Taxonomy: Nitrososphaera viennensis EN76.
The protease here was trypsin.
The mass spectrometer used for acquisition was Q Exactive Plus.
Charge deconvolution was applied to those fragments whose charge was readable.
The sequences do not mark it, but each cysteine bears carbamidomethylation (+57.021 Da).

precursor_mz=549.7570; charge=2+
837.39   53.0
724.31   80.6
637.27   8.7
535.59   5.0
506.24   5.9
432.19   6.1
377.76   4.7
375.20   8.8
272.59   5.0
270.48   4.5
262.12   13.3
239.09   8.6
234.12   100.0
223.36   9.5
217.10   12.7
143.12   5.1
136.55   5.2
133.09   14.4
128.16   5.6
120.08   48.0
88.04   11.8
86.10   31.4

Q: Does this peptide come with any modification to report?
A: None.

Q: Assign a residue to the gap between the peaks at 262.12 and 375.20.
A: The step is 113.08; leucine or isoleucine (L/I) has residue mass 113.08 and matches it.

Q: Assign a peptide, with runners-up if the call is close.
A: NFLSMMEAR (99%)

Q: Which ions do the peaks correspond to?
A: 234.12 a2, 724.31 b6, 837.39 y7, 120.08 imm F, 86.10 imm L/I, 262.12 b2, 375.20 b3, 637.27 y5, 506.24 y4

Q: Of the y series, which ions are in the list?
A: y4, y5 and y7.

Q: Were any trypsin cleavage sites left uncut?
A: Missed cleavages: none.